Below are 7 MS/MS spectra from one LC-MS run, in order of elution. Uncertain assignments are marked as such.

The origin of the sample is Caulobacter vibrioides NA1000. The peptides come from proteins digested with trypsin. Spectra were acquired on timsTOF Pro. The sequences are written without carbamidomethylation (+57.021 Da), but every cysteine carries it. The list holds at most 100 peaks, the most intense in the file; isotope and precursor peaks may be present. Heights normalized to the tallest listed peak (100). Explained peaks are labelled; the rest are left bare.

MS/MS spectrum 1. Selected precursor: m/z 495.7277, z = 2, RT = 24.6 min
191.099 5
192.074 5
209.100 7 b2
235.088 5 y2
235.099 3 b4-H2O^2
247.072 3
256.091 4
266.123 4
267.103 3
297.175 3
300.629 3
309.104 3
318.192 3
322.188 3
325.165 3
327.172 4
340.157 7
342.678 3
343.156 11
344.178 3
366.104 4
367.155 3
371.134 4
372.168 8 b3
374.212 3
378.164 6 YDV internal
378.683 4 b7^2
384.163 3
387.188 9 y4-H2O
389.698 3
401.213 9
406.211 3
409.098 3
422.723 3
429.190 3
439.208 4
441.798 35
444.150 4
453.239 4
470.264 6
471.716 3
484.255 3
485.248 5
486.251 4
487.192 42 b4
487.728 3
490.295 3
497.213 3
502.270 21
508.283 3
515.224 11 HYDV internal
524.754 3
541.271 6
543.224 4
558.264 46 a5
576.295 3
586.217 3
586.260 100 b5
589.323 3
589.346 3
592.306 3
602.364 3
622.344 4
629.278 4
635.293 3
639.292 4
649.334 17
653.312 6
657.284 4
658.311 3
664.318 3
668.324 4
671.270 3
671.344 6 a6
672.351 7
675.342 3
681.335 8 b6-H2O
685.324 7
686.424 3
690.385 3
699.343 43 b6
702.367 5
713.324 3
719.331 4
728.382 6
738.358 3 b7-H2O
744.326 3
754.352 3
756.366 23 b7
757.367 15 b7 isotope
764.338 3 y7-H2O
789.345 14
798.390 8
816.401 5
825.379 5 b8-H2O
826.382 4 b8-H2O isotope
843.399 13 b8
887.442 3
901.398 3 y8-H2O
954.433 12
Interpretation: AHYDVLGSE
Confidence: 0.99
Modified residues: none; Chemical formula: C43H63N11O16; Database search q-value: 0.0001; Peptide ends: one end was not made by the enzyme

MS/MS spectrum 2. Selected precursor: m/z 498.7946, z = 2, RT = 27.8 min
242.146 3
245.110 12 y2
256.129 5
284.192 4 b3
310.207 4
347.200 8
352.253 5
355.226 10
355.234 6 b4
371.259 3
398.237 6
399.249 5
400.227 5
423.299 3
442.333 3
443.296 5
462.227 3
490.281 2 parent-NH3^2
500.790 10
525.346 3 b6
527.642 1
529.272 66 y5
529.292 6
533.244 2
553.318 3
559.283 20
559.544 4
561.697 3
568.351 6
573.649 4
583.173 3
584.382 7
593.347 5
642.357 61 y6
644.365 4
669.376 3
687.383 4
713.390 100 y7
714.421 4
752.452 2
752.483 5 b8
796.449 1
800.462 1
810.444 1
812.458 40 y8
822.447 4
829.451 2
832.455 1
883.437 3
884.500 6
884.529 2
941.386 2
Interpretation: LAVALGARPE
Confidence: 0.99
Modified residues: none; Chemical formula: C44H77N13O13; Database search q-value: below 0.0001; Peptide ends: one end was not made by the enzyme

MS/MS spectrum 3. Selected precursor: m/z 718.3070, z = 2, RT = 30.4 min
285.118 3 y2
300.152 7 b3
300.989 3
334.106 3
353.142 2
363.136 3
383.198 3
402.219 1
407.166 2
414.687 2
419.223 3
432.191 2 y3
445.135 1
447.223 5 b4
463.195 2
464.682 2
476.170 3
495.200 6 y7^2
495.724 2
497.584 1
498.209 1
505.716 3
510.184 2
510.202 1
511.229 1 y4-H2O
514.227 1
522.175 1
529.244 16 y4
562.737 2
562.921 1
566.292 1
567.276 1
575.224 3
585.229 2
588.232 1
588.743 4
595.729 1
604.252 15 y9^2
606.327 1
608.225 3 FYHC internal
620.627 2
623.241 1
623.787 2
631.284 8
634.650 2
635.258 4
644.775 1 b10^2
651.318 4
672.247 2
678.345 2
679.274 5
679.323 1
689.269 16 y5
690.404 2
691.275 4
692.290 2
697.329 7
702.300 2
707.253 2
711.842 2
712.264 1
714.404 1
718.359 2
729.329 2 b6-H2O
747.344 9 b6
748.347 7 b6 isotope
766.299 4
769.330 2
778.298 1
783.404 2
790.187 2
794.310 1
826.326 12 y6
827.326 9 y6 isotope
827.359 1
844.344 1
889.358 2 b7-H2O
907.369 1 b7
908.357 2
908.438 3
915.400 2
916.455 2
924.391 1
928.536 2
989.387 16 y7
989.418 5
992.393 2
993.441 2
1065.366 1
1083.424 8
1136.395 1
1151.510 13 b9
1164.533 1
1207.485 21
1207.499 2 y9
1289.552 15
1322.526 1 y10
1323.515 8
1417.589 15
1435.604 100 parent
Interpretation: IDAFYHCPFHE
Confidence: 0.99
Modified residues: only the fixed ones; Chemical formula: C67H86N16O18S; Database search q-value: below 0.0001; Peptide ends: one end was not made by the enzyme

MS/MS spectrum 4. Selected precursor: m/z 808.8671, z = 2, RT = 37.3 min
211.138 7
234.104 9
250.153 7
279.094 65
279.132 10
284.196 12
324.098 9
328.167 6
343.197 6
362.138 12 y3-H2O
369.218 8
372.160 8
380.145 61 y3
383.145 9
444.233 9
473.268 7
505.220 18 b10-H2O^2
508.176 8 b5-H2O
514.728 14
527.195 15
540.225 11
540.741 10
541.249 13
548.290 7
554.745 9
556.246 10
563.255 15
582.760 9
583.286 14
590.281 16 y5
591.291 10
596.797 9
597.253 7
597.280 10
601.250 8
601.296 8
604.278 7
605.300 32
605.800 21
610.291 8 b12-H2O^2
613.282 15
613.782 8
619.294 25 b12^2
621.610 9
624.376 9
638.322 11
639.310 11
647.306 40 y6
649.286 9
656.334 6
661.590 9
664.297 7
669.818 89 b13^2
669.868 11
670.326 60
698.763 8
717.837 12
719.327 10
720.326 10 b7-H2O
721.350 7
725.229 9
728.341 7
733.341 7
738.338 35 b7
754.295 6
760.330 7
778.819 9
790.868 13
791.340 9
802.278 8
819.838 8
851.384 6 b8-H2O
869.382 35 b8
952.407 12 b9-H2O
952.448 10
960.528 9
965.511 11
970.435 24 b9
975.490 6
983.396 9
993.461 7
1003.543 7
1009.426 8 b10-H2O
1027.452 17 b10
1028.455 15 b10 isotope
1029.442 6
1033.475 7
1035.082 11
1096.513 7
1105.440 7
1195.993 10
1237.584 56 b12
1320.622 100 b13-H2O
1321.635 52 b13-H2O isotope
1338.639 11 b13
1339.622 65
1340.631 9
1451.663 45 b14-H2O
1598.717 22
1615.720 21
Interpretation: ESDGHVIMTGPITME
Confidence: 0.85
Competing matches: anything else (prob. 0.15)
Modified residues: none; Chemical formula: C67H109N17O25S2; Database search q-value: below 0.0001; Peptide ends: one end was not made by the enzyme

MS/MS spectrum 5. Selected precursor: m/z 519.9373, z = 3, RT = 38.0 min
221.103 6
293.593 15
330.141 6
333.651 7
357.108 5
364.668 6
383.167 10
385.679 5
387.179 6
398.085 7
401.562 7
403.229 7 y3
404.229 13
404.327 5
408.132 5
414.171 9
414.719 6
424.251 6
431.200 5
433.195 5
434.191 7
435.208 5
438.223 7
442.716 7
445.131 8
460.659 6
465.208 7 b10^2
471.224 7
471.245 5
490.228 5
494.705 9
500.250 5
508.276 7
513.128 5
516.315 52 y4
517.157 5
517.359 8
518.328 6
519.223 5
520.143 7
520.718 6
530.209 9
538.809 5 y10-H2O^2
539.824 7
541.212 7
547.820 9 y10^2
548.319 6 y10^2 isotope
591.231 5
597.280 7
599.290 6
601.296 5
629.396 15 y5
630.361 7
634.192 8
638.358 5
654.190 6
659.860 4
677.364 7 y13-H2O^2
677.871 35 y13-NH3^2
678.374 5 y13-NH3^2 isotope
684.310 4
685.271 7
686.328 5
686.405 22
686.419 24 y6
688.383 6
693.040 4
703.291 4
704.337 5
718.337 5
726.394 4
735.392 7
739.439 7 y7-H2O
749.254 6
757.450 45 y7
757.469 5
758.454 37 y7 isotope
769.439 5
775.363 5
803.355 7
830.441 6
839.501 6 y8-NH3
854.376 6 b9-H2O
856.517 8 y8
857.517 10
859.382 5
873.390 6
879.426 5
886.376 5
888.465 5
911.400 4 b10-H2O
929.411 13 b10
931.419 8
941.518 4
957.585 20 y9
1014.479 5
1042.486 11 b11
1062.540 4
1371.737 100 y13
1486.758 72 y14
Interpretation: ADGGYHTVAGLILDR
Confidence: 0.99
Modified residues: none; Chemical formula: C68H108N20O22; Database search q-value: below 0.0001; Peptide ends: one end was not made by the enzyme

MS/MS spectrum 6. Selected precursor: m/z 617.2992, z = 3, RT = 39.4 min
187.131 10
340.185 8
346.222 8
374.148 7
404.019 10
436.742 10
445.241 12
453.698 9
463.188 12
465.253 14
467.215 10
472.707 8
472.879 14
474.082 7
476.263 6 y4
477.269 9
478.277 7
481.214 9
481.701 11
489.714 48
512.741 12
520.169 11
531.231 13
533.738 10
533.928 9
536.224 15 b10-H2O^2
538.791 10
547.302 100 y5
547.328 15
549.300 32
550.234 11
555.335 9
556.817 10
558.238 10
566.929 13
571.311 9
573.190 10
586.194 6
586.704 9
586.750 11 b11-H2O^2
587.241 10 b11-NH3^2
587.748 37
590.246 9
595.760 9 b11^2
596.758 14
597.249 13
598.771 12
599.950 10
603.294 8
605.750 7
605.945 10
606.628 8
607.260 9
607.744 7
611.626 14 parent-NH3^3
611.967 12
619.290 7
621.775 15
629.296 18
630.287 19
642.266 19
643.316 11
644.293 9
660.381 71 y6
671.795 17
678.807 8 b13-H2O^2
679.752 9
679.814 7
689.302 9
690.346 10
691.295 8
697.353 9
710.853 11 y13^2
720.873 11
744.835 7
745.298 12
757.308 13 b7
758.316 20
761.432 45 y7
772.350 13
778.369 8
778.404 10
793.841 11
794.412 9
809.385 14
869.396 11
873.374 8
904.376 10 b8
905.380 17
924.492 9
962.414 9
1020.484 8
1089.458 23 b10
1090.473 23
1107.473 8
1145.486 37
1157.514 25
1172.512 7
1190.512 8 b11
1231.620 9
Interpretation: TDGRPDDFGQTLAMIGR
Confidence: 0.99
Modified residues: none; Chemical formula: C77H124N24O27S; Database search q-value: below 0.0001; Peptide ends: one end was not made by the enzyme

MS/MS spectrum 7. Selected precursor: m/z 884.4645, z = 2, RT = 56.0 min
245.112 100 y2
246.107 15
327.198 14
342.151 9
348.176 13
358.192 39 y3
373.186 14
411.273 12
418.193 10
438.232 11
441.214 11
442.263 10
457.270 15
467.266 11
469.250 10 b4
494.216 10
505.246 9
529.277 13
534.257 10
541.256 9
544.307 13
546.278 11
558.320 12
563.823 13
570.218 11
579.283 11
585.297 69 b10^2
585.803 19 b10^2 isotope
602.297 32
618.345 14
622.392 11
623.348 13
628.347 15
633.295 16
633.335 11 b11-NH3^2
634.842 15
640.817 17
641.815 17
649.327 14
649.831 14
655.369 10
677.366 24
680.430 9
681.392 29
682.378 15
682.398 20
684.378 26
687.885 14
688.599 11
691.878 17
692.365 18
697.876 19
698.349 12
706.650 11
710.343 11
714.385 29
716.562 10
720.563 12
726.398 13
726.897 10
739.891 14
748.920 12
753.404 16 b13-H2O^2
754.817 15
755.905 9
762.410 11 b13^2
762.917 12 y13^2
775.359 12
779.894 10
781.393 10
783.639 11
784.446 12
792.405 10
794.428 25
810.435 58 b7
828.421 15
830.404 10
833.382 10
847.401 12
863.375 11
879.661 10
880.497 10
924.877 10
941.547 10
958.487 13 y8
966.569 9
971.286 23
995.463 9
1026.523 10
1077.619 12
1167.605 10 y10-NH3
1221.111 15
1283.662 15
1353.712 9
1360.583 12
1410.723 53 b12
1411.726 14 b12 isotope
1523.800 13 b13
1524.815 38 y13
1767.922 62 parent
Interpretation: ENKPDLILMDIQLPE
Confidence: 0.25
Competing matches: anything else (prob. 0.75)